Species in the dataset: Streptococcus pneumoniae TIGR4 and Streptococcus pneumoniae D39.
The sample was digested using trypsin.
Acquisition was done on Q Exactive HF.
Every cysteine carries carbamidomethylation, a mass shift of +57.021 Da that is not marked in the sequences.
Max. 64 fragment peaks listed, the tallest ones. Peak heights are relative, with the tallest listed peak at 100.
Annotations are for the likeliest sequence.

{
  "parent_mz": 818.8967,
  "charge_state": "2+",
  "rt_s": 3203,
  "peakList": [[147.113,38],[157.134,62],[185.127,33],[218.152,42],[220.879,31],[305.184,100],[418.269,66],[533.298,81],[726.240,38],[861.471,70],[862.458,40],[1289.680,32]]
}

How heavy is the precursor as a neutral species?
M = (m/z − 1.00728) × 2 = 1635.779 Da.

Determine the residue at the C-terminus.
Lysine (K).

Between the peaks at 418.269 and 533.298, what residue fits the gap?
The interval measures 115.029 and matches aspartate (D), residue mass 115.027.

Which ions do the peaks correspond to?
y1: 147.11
a2: 157.13
b2: 185.13
y2: 218.15
y3: 305.18
y4: 418.27
y5: 533.30
y8: 861.47

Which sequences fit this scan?
ALSDNM[Oxidation]QTNIDLSAK (very strong)